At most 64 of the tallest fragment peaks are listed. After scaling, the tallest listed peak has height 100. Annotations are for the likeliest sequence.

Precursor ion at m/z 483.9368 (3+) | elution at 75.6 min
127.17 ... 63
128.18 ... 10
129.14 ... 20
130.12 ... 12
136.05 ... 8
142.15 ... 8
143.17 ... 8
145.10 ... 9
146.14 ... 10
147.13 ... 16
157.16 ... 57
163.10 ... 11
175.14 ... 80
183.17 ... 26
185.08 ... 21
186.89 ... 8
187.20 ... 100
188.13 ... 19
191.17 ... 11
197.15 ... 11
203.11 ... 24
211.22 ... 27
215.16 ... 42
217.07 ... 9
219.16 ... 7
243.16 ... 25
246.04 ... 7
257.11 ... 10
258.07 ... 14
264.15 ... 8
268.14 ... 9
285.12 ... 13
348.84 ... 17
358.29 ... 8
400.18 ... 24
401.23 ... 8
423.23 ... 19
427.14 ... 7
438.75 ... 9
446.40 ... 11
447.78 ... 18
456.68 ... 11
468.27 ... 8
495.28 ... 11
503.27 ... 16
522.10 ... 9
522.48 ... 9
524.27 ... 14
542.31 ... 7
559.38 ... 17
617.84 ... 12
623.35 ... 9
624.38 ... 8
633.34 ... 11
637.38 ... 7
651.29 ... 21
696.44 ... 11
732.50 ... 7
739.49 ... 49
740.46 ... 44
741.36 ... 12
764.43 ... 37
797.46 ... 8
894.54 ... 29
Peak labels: [(175.14, "y1"), (559.38, "y5"), (696.44, "y6"), (348.84, "y6 2+"), (797.46, "y7"), (894.54, "y8"), (447.78, "y8 2+"), (633.34, "y11 2+"), (185.08, "b2"), (427.14, "b4"), (542.31, "y5-NH3"), (157.16, "a2 or y1-H2O"), (446.40, "y4 or b8 2+"), (503.27, "b9 2+ or y9-H2O 2+")]
Sequence: ALELEPTHLSALR - 0.99
Theoretical neutral mass: 1448.7987 Da; Mass error: -7.0 ppm; Matched intensity: 26%; Cleavages seen: 7 of 12; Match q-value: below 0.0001; Protein match: Hemimethylated DNA-binding domain-containing protein (AB1Y20_008864, A0AB34IVS4); Location: 727-739; Observed mass: 1448.789 Da

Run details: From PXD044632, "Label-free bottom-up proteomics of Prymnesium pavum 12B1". The sample analysed here came from Prymnesium parvum. Conditions of this sample: strain: 12B1; material: lyophilized cell pellet; extract: tryptic peptides (urea/SDS lysate). Protease for the digest: trypsin. The measurements used Orbitrap Fusion as the mass spectrometer and HCD for fragmentation. MS2 resolution: low (0.5 m/z tolerance).